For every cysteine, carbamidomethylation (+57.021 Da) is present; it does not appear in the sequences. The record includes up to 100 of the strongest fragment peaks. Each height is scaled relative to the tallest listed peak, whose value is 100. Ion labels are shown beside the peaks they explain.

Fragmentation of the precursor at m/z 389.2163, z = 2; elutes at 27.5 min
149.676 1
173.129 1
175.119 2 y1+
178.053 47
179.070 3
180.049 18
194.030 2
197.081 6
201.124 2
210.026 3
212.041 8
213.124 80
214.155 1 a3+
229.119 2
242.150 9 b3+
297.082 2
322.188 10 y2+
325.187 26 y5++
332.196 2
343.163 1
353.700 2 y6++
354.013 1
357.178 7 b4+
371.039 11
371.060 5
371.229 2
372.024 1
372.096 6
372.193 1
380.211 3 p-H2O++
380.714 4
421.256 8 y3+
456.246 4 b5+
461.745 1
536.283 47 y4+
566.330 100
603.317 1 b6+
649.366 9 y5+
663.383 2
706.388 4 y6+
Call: AGIDVFR (confident)
Modified residues: none
Molecular formula: C35H56N10O10
Monoisotopic mass: 776.4181 Da
Error: -0.1 ppm
Share of listed intensity explained: 30%
Backbone bonds with an ion: 6 of 6
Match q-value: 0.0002
Protein: Pyruvate carboxylase (pycA, A0A0H3JRU9)
Taxon: Staphylococcus aureus
Neutral mass: 776.418 Da

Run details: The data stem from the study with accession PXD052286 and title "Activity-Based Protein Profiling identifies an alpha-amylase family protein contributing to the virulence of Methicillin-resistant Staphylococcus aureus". Taxonomy: Staphylococcus aureus. Conditions of this sample: strain: USA300 JE2; material: cells; medium: tryptic soy agar with 100 mM MgCl2; time: 24 h growth; extract: streptavidin enrichment of probe-labelled proteins. Enzyme used for proteolysis: trypsin. Measured on LTQ Orbitrap (CID).